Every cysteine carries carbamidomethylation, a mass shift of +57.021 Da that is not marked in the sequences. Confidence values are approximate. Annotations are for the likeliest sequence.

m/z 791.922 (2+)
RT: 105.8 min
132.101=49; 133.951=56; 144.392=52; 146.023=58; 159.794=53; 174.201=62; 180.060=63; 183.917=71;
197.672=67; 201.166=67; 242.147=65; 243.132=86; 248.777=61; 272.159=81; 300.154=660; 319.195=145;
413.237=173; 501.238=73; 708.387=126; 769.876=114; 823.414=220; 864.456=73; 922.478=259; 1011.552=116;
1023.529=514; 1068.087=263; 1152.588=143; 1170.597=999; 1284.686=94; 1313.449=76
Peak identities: 243.132 -> internal EI, 272.159 -> a3, 300.154 -> b3, 319.195 -> y3, 413.237 -> b4, 708.387 -> y6, 823.414 -> y7, 922.478 -> y8, 1023.529 -> y9, 1152.588 -> y10-H2O, 1170.597 -> y10
Plausible peptides:
1. ADLIFTVDFEIATK (confident, 99%)
PTMs: none
Chemical formula: C74H115N15O23
Calculated mass: 1581.8290 Da
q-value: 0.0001
Source protein: Cytoplasmic dynein 1 heavy chain 1 (DYNC1H1, Q14204)
Location: 4616-4629
Taxon: Homo sapiens
Measured neutral mass: 1581.829 Da
Stretches of unproven order: A1-L3, F9-I11, A12-K14

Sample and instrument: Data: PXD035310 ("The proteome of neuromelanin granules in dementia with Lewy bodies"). Sampled organism(s): Homo sapiens. Digestion: trypsin. Spectra were acquired by HCD fragmentation; the instrument was Orbitrap Fusion Lumos.